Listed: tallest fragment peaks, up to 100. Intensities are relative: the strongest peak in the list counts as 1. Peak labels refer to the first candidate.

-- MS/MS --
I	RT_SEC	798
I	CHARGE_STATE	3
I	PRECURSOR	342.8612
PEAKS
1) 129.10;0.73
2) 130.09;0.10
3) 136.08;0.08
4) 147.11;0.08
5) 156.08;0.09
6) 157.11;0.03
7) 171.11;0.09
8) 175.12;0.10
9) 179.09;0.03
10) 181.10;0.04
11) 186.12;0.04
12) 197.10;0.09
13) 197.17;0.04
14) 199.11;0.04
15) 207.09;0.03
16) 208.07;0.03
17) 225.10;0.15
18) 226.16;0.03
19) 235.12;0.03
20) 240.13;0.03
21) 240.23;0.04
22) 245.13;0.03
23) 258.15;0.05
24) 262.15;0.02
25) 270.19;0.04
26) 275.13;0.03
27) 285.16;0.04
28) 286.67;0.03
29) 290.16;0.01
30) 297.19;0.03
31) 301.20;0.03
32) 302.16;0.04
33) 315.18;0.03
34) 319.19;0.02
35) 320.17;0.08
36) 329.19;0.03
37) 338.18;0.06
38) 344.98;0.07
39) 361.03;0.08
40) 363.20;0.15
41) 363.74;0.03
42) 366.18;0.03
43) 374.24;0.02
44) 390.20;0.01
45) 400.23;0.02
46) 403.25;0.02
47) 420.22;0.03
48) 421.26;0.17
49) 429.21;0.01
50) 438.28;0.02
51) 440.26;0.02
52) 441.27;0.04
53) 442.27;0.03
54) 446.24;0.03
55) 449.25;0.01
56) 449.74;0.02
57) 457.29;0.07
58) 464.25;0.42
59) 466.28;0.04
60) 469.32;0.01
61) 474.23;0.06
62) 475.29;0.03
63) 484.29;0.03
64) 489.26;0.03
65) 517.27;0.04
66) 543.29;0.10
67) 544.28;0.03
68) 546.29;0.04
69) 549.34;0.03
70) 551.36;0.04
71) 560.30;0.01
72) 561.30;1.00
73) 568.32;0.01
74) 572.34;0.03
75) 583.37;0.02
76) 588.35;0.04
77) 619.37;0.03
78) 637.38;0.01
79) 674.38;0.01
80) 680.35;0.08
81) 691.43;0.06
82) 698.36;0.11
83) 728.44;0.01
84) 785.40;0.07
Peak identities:
mz,ion
561.30,y5
464.25,y4
363.20,y3
698.36,y6
175.12,y1
543.29,y5-H2O
320.17,int(LSH-H2O)
680.35,y6-H2O
785.40,y7
338.18,int(LSH)
466.28,b4
446.24,y4-H2O
544.28,y5-NH3
157.11,y1-H2O
245.13,y2-NH3
438.28,a4
449.74,y8++
262.15,y2
449.25,b4-NH3
Hits:
  KLSHPTTSR | very strong
PTMs: none
Matched intensity: 41%
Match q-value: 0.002
From protein: SH3 domain-containing kinase-binding protein 1 (SH3KBP1, Q96B97)
Protein's organism: Homo sapiens
Neutral mass: 1025.562 Da

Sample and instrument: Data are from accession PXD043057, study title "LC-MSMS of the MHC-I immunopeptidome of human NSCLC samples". Material from Homo sapiens was analysed. Sample conditions: material: lung tumor tissue; clinical group: non-small cell lung carcinoma; extract: MHC class I immunoprecipitation (W6/32), eluted peptides. The workflow contained no protease digestion step. The spectra were recorded on orbitrap.